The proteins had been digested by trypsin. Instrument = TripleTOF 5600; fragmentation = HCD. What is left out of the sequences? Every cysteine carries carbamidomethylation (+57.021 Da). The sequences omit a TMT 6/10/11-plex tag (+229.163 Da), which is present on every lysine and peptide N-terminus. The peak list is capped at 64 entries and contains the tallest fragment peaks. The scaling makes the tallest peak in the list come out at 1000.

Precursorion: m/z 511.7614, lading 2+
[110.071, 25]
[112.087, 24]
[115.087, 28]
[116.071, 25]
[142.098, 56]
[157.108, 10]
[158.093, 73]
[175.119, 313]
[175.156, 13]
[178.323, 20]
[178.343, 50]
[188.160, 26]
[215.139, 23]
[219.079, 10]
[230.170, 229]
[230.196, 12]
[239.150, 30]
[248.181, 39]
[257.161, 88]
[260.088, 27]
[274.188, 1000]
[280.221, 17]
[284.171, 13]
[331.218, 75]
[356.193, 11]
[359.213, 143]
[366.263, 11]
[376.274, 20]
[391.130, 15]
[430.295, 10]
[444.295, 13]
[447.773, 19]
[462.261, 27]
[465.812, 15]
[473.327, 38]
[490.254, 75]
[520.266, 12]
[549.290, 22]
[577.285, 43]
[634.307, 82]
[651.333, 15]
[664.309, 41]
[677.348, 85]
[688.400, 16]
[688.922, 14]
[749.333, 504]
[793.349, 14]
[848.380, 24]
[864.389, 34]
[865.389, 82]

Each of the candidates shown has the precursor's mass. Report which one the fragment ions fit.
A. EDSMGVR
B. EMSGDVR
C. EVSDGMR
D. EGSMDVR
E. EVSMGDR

Answer: B
b and y ions matched to peaks: 6 for A, 8 for B, 3 for C, 6 for D and 3 for E.

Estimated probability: 0.99
What each peak is:
  112.09 immonium R-NH3
  157.11 y(1)-H2O
  158.09 y(1)-NH3
  175.12 y(1)
  219.08 int MS
  230.17 whole tag
  257.16 y(2)-NH3
  260.09 int SGD
  274.19 y(2)
  331.22 a(1)
  359.21 b(1)
  391.13 int MSGD
  462.26 a(2)
  490.25 b(2)
  549.29 a(3)
  577.29 b(3)
  634.31 b(4)
  664.31 y(6)
  749.33 b(5)